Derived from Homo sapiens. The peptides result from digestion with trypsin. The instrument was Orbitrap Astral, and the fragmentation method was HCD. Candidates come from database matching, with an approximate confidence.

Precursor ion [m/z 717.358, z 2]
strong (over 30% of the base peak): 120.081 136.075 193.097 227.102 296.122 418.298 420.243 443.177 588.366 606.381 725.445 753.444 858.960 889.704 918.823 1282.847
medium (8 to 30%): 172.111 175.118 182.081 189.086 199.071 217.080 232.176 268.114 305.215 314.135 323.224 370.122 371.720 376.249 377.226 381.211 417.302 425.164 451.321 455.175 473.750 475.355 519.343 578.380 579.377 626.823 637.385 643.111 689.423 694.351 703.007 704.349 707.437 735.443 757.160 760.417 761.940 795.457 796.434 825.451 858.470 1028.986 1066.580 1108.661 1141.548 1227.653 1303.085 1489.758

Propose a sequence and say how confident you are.
[TMTpro]-ITSFPESEGY
P(correct): 99%

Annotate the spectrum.
753.444 b4, 296.122 internal-PES-18, 136.075 imm. Y, 120.081 imm. F, 588.366 b3-18, 443.177 internal-PESE, 606.381 b3, 418.298 b1, 735.443 b4-18, 314.135 internal-PES, 305.215 intact tag, 578.380 a3, 182.081 y1, 455.175 y4, 519.343 b2, 1066.580 b7